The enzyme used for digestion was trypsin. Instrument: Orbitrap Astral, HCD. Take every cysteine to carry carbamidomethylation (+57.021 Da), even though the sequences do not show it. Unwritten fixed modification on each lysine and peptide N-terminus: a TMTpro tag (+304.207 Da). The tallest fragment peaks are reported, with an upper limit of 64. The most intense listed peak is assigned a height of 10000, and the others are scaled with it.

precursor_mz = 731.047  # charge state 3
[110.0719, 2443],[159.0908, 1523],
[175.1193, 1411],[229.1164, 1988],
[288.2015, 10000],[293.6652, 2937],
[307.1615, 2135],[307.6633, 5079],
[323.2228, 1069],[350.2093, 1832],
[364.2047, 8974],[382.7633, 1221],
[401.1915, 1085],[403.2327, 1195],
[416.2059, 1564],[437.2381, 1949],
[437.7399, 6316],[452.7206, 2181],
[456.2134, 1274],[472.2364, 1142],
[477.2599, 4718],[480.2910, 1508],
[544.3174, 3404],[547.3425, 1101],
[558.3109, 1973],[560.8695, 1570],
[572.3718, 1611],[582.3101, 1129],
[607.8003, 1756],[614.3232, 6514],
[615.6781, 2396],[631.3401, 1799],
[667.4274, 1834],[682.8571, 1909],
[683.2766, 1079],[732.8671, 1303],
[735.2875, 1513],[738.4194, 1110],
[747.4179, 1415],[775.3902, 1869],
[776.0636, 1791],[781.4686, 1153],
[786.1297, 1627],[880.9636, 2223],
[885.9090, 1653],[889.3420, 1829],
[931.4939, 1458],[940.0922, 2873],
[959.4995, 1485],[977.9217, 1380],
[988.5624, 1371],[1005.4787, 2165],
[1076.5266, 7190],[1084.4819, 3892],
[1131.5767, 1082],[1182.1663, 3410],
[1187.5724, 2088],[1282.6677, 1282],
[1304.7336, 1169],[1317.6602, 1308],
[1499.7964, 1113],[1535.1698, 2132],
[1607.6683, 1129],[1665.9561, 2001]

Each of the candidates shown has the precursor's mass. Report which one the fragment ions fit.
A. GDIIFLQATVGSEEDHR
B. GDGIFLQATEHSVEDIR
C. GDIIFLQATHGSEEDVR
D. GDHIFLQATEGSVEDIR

D, i.e. GDHIFLQATEGSVEDIR. Ion matches (b and y): 2 for A, 5 for B, 2 for C and 16 for D.

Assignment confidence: confident, 99%
Explained peaks:
ion	m/z
immonium H	110.0719
y1+	175.1193
internal-VE	229.1164
y2+	288.2015
b3++	307.6633
b4++	364.2047
y3+	403.2327
b5++	437.7399
y8++	452.7206
b2+	477.2599
b7++	558.3109
b3+	614.3232
y5+	631.3401
y13++	732.8671
y7+	775.3902
y9+	1005.4787
y10+	1076.5266
y12+	1317.6602